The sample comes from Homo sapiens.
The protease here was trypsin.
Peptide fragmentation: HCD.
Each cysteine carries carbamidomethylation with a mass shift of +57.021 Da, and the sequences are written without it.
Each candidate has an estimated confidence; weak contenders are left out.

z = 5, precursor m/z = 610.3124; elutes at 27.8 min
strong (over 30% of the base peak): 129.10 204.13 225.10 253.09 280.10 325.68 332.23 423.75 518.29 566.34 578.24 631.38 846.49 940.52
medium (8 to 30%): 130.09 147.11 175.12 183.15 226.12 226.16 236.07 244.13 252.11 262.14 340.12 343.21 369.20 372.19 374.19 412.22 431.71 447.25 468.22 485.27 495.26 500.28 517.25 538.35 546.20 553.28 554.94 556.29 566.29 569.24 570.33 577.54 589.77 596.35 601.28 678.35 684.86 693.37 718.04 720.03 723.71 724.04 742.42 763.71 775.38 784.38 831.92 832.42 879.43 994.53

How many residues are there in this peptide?
Its length is 28 residues.

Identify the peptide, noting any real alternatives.
* DHSKPISNPSDNKELPKADTNQLADKGK (near certain)

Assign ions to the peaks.
147.11 -> y(1) +K, 204.13 -> y(2) +G, 332.23 -> y(3) +K, 447.25 -> y(4) +D, 518.29 -> y(5) +A, 631.38 -> y(6) +L, 693.37 -> y(13)²⁺, 500.28 -> y(14)³⁺ +L, 723.71 -> y(20)³⁺, 253.09 -> b(2) +DH, 340.12 -> b(3) +S, 468.22 -> b(4) +K, 678.35 -> b(6) +PI, 879.43 -> b(8) +SN, 589.77 -> b(11)²⁺ +PSD, 517.25 -> b(14)³⁺ +NKE, 554.94 -> b(15)³⁺ +L, 763.71 -> b(21)³⁺, 129.10 -> y(1)-H2O, 130.09 -> y(1)-NH3, 684.86 -> y(13)-NH3²⁺, 374.19 -> b(7)-H2O²⁺, 431.71 -> b(8)-NH3²⁺, 225.10 -> a(2), 226.16 -> internal KP, 244.13 -> internal DK, 372.19 -> internal NKE, 412.22 -> internal PISN, 485.27 -> internal NKEL, 724.04 -> y(20)³⁺+i

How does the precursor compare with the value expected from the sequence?
Calc. m/z 610.3137, error -2.1 ppm.

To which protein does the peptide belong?
Trans-Golgi network integral membrane protein 2 (TGOLN2, O43493), residues 261 to 288.

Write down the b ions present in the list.
b2, b3, b4, b6, b8, b11, b14, b15 and b21.

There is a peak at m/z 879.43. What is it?
m/z: 879.43 | Ion: b(8) | Description: the first 8 residues (DHSKPISN), charge 1+